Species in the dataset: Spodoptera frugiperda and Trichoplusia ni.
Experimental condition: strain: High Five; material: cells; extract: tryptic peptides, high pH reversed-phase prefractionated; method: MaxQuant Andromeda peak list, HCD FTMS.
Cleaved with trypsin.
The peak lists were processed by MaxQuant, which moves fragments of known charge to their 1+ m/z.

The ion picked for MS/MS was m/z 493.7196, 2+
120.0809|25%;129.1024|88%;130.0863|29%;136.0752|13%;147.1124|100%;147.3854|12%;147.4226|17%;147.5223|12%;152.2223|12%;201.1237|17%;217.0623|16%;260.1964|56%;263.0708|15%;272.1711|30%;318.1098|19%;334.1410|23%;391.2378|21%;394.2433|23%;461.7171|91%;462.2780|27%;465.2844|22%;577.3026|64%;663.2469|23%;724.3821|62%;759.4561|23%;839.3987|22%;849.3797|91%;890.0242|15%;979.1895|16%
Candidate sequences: {"M(ox)DFDAMLK": "near certain, 99%"}
Mods: oxidation on M1
Elemental formula: C42H67N9O14S2
Matched intensity: 58%
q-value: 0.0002
Species: Trichoplusia ni
Precursor neutral mass: 985.425 Da
Order not fixed by the main ion series: none
Peak identities: imm F 120.0809 | y1-18 129.1024 | y1-17 130.0863 | y1 147.1124 | y2 260.1964 | b2 263.0708 | internal DAM 318.1098 | internal FDA 334.1410 | y3 391.2378 | y4 462.2780 | y5 577.3026 | b6-64 663.2469 | y6 724.3821 | y7 839.3987